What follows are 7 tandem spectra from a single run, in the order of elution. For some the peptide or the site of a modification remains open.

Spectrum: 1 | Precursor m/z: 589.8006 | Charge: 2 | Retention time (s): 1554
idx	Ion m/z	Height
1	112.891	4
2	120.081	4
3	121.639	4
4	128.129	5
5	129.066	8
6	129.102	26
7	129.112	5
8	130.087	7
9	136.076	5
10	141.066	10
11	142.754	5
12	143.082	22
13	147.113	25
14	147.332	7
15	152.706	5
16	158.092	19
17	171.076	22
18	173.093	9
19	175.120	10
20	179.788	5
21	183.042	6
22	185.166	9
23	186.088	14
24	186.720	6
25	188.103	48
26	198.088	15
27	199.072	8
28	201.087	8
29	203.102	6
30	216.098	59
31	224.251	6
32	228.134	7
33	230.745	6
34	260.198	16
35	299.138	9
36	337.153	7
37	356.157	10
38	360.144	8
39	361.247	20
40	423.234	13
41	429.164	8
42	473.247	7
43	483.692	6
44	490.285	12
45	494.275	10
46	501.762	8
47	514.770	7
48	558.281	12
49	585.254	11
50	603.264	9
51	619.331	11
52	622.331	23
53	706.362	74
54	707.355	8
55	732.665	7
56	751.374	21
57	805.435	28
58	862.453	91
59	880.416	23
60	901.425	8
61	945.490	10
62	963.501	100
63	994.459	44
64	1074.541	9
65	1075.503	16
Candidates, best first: no peptide assigned

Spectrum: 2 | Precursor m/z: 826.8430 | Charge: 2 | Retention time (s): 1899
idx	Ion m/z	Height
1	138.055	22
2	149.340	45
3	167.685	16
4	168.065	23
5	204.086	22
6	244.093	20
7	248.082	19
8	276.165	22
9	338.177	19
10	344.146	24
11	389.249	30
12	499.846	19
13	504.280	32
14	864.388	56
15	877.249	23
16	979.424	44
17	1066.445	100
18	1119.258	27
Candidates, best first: unidentified

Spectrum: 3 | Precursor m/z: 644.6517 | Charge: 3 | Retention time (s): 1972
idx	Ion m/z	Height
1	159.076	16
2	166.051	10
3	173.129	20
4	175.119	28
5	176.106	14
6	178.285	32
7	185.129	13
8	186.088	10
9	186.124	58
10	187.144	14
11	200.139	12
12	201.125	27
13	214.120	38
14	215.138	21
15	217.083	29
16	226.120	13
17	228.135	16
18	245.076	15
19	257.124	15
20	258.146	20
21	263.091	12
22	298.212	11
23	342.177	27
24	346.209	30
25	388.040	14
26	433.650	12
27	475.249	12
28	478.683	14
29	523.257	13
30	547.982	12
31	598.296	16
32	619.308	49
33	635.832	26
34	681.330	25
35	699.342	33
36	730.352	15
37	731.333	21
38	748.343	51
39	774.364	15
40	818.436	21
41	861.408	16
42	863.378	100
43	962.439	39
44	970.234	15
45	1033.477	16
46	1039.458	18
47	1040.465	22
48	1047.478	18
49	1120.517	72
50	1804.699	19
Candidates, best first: unidentified

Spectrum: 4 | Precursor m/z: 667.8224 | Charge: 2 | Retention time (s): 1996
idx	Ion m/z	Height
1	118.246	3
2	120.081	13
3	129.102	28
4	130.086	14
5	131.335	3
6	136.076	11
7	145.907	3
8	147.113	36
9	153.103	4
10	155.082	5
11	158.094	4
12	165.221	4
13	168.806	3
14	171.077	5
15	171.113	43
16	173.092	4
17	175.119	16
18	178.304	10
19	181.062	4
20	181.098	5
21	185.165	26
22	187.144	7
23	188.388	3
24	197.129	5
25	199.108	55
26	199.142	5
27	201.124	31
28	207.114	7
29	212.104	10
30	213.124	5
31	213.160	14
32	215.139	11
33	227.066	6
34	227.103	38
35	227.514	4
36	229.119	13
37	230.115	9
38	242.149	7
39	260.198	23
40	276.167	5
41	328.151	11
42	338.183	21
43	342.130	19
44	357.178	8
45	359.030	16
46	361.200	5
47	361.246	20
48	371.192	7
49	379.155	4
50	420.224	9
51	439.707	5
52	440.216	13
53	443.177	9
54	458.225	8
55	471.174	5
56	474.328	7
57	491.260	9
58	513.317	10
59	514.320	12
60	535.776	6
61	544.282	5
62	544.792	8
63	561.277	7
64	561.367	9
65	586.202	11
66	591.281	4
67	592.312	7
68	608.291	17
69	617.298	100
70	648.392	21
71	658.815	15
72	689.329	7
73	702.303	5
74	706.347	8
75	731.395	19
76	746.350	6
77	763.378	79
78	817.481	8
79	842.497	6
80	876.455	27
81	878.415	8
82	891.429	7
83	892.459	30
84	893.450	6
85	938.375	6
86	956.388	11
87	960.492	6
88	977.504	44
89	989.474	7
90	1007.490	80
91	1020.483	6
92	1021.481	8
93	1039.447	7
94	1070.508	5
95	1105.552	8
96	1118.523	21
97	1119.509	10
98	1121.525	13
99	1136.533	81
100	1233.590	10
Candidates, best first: no peptide assigned

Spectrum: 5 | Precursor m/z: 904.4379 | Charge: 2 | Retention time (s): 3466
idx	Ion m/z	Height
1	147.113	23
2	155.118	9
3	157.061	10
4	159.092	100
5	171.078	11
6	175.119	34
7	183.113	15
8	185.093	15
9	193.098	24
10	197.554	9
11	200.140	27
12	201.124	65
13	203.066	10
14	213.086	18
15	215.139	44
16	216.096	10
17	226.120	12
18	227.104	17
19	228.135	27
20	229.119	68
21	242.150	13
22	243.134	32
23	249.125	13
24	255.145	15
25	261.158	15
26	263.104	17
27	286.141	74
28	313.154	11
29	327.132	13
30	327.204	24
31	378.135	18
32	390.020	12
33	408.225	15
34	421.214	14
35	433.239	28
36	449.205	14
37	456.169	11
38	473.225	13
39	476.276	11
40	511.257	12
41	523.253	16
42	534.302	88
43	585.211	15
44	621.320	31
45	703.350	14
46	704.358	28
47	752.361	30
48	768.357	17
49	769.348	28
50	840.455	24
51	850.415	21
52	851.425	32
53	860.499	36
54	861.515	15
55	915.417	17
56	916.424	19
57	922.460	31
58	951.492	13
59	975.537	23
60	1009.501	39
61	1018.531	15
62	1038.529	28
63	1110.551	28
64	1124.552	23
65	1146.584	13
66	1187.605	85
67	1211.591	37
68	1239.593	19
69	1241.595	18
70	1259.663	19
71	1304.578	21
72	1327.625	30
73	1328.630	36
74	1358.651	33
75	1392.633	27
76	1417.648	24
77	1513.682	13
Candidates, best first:
  DLGYFTTSGLMSTGTGAK with an M+1 precursor (99%)
Interpreted peaks:
  147.11 y1
  200.14 y2-H2O
  201.12 a2
  229.12 b2
  286.14 b3
  433.24 y5
  449.21 b4
  621.32 y7
  752.36 y8
  922.46 y10
  1009.50 y11
  1110.55 y12
  1211.59 y13
  1358.65 y14

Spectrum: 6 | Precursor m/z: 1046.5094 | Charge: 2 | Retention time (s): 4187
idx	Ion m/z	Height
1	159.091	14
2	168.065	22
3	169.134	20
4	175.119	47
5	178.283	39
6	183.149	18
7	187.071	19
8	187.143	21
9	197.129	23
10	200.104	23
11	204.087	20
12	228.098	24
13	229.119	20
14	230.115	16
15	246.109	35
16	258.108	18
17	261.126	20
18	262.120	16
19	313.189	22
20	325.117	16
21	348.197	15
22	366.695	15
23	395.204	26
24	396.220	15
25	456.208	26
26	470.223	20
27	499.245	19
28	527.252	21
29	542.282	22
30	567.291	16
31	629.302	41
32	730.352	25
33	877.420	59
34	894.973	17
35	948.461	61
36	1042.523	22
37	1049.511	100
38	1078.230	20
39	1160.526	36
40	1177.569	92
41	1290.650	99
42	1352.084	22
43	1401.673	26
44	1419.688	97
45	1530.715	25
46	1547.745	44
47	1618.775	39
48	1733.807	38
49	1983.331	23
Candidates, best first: none found

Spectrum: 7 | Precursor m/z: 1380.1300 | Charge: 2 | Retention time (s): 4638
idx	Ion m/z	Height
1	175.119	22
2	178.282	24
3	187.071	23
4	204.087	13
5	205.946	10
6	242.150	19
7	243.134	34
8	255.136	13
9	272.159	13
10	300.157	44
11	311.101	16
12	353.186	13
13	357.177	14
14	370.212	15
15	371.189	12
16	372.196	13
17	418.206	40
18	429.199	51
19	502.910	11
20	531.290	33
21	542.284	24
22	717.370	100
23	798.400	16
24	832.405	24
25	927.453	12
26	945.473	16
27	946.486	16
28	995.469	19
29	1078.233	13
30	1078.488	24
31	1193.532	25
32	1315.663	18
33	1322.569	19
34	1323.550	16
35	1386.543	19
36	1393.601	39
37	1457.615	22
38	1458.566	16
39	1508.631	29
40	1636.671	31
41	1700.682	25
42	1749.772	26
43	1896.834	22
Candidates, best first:
  DALELKQ(deam)FIQDSEDMYDWLNER (85%)
Interpreted peaks:
  175.12 y1
  187.07 b2
  242.15 IQ internal
  243.13 LE internal
  272.16 a3
  300.16 b3
  357.18 IQD internal
  418.21 y3
  429.20 b4
  531.29 y4
  542.28 b5
  717.37 y5
  832.41 y6
  946.49 b8
  995.47 y7
  1457.62 y11
  1700.68 y13

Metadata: Digestion of the proteins employed trypsin. The mass spectrometer used for acquisition was Orbitrap Fusion Lumos.